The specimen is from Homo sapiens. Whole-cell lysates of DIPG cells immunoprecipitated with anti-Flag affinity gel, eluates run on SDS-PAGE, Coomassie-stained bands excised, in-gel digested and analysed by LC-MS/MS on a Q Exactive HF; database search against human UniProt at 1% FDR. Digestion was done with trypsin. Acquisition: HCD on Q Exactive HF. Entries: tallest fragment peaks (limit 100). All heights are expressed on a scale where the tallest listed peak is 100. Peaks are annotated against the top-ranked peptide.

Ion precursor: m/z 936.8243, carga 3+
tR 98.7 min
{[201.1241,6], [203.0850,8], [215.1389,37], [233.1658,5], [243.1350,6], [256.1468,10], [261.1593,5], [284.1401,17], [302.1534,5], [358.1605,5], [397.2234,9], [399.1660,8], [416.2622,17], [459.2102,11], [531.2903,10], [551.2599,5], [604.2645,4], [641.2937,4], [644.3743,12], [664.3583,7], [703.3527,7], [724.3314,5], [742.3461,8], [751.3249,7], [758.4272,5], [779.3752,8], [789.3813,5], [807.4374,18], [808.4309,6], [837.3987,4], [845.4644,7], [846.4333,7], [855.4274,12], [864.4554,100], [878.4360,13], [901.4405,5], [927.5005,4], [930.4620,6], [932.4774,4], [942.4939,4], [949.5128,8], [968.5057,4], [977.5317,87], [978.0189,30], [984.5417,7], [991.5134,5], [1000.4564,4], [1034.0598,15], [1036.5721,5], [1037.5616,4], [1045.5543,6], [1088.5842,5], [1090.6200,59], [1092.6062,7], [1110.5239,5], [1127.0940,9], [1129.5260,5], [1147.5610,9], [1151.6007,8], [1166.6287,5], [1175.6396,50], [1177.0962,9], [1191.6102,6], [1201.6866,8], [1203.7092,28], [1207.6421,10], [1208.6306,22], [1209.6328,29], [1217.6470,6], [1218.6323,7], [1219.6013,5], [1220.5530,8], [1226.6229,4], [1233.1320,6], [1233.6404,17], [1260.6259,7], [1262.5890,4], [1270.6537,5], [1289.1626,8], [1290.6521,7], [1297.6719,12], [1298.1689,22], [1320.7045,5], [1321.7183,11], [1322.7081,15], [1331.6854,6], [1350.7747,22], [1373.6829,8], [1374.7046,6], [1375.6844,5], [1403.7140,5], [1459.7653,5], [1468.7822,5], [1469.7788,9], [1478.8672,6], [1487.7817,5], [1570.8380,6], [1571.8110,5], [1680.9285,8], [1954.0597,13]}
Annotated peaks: 416.2622 y3+ +QLR; 531.2903 y4+ +D; 644.3743 y5+ +L; 807.4374 y6+ +Y; 864.4554 y7+ +G; 977.5317 y8+ +L; 1090.6200 y9+ +L; 1203.7092 y10+ +I; 1350.7747 y11+ +F; 1478.8672 y12+ +K; 1680.9285 y14+ +SD; 1954.0597 y17+ +GSE; 1034.0598 y18++ +I; 1127.0940 y19++ +W; 1175.6396 y20++ +P; 1233.1320 y21++ +D; 1297.6719 y22++ +E; 215.1389 b2+ +TL; 459.2102 b4+ +ED; 742.3461 b6+ +PW; 855.4274 b7+ +I; 846.4333 y7-H2O+; 968.5057 y17-H2O++; 1166.6287 y20-H2O++; 1289.1626 y22-NH3++; 724.3314 b6-H2O+; 837.3987 b7-H2O+; 1110.5239 b10-H2O+; 233.1658 int. FI-CO; 243.1350 int. LE; 256.1468 int. PW-CO; 261.1593 int. FI; 284.1401 int. PW; 358.1605 int. LED; 397.2234 int. PWI; 399.1660 int. DPW; 1233.6404 y21++ M+1; 1298.1689 y22++ M+1
Likeliest peptide: TLEDPWIGSESDKFILLGYLDQLR - near certain, 99%
Chemical formula: C129H198N30O40; Mass error: +4.6 ppm; Intensity explained: 60%; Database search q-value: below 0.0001; Organism: Homo sapiens